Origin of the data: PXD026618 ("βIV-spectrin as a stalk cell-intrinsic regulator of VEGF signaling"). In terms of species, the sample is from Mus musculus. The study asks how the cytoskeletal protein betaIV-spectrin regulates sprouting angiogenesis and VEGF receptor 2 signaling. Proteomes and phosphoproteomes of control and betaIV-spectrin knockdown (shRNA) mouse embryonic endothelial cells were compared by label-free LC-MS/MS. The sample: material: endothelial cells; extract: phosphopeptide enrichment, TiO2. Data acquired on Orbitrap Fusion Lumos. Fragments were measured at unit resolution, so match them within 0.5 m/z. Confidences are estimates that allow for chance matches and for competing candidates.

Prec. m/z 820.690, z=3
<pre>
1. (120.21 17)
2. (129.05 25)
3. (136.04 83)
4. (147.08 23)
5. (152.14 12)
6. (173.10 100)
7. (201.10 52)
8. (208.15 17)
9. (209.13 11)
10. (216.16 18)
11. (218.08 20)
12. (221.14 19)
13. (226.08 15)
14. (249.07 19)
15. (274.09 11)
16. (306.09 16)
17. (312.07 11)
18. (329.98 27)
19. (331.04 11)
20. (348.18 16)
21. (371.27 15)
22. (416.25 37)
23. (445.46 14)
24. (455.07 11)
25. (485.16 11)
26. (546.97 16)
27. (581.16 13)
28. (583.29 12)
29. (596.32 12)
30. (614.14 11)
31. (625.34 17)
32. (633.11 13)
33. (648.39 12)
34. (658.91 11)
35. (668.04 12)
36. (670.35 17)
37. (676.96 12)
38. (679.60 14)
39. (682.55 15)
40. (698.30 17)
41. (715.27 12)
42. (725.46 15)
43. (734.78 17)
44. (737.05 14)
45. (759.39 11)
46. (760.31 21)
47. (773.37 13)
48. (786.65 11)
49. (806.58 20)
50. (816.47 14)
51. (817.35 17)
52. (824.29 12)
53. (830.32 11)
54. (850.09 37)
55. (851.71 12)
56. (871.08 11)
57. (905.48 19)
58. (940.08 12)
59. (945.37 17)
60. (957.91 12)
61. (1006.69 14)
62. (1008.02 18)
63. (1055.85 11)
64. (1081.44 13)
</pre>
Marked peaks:
  120.21 imm. F
  129.05 y1-H2O
  147.08 y1
  173.10 a2
  201.10 b2
  218.08 y2
  348.18 b3
  416.25 y4
  485.16 y5-H3PO4
  583.29 y5
  715.27 y7-H3PO4
  806.58 y16-H3PO4++
  816.47 y8-H3PO4
  824.29 b16++
  850.09 y17-H3PO4++
  1006.69 y19++
  1008.02 y20-H3PO4++
Match: SLFTSQSSGEGEAHQTTES(+79.97)PTAK, confident, 98%
Monoisotopic mass: 2459.0490 Da; Cleavages seen: 8 of 22; Protein's organism: Mus musculus; Neutral mass: 2459.048 Da